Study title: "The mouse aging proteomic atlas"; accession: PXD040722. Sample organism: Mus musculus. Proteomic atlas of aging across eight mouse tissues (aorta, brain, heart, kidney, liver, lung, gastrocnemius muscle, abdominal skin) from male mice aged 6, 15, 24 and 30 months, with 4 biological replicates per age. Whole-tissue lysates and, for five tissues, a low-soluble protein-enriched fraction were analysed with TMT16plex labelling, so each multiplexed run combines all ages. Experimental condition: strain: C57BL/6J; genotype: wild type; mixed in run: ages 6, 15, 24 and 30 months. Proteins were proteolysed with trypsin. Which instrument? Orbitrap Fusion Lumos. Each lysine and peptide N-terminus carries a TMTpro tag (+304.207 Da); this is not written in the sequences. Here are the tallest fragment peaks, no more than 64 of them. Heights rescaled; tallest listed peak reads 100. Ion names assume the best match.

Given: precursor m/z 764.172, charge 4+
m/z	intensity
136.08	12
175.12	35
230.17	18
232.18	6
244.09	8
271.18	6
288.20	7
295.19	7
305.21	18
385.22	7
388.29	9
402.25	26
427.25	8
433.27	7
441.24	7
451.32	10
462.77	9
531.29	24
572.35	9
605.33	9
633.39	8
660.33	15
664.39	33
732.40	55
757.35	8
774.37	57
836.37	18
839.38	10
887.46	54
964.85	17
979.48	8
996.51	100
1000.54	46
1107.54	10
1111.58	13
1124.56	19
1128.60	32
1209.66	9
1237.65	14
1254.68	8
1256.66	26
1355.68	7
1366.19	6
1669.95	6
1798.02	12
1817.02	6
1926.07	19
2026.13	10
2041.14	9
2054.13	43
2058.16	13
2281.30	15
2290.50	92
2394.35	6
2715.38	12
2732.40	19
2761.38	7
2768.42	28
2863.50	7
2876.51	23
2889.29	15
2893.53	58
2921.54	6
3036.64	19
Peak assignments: y1 +R (175.12), y2 +L (288.20), y3 +N (402.25), y4 +E (531.29), y5 +E (660.33), y6 +N (774.37), y7 +L (887.46), y8 +L (1000.54), y9 +Q (1128.60), y10 +Q (1256.66), y12 +KQ (1817.02), y14 +QL (2058.16), b1 +Q (433.27), b2²⁺ +R (295.19), b4²⁺ +YE (441.24), b5 +D (996.51), b6 +Q (1124.56), b7 +L (1237.65), b8 +K (1669.95), b9 +Q (1798.02), b10 +Q (1926.07), b11 +Q (2054.13), b14 +LLN (2394.35), y2-NH3 (271.18), y3-NH3 (385.22), y6-NH3 (757.35), y9-NH3 (1111.58), y14-NH3 (2041.14), b2-NH3 (572.35), b5-NH3 (979.48), b6-NH3 (1107.54), a7 (1209.66), a11 (2026.13), int DQ (244.09), immonium Y (136.08), cleaved tag (305.21)
Peptide: QRYEDQLKQQQLLNEENLR
Reliability: 0.99
Modifications: only the fixed ones; Molecular formula: C119[13C]14H219N35[15N]4O42; Bond coverage: 17 of 18; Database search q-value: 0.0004; Species: Mus musculus; Neutral mass: 3052.659 Da; Residues whose order the peaks leave open: Y3-E4